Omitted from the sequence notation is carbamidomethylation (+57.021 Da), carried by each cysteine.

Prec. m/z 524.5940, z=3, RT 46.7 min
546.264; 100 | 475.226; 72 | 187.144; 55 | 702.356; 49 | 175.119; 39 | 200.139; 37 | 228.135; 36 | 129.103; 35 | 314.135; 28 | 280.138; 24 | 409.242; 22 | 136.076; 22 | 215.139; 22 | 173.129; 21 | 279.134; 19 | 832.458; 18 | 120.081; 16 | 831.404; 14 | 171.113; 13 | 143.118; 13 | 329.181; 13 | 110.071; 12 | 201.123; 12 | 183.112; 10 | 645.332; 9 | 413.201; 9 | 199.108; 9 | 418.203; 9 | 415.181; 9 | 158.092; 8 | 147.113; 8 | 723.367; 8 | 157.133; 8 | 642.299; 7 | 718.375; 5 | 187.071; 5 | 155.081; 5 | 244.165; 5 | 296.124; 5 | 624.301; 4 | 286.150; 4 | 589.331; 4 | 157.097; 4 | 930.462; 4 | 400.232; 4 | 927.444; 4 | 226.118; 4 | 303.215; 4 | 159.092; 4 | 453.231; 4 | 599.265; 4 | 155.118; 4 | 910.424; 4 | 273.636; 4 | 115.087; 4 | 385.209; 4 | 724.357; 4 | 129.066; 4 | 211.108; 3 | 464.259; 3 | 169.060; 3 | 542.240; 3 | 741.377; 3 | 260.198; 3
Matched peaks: 175.119 [y_1+ +R]; 418.203 [y_3+ +NE]; 475.226 [y_4+ +G]; 546.264 [y_5+ +A]; 273.636 [y_5++]; 645.332 [y_6+ +V]; 702.356 [y_7+ +G]; 831.404 [y_8+ +E]; 930.462 [y_9+ +V]; 228.135 [b_2+ +NL]; 329.181 [b_3+ +T]; 741.377 [b_7+]; 927.444 [b_9+ +EG]; 158.092 [y_1-NH3+]; 286.150 [y_2-H2O+]; 211.108 [b_2-NH3+]; 624.301 [b_6-H2O+]; 723.367 [b_7-H2O+]; 724.357 [b_7-NH3+]; 910.424 [b_9-NH3+]; 200.139 [a_2+]; 129.066 [internal AG]; 129.103 [internal GV-CO]; 143.118 [internal VA-CO]; 157.097 [internal GV]; 169.060 [internal EG-H2O]; 171.113 [internal VA]; 187.071 [internal EG]; 187.144 [internal LT-CO]; 199.108 [internal TP]; 215.139 [internal LT]; 296.124 [internal PTD-H2O]; 314.135 [internal PTD]; 385.209 [internal VEGV]; 413.201 [internal PTDV]; 415.181 [internal TPTD]; 599.265 [internal PTDVEG]
Proposed peptide: NLTPTDVEGVAGNER 99%
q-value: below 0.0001 | Source protein: Extracellular solute-binding protein, family 5 (Pden_1248, A1B1F9) | Protein positions: 268-282 | Species: Paracoccus denitrificans | Precursor neutral mass: 1570.760 Da | Order taken from the database: N1-L2, P4-D6, N13-E14

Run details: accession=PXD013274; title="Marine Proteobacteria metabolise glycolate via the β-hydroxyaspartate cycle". Taxon: Paracoccus denitrificans PD1222. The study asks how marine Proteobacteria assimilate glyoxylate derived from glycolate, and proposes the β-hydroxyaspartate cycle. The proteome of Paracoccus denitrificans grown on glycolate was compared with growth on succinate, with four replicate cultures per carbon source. Sample details: strain: PD1222; material: cells; time: mid-exponential phase; extract: SDS lysate, tryptic peptides (SP3). The proteins had been digested by trypsin. Recorded on Q Exactive.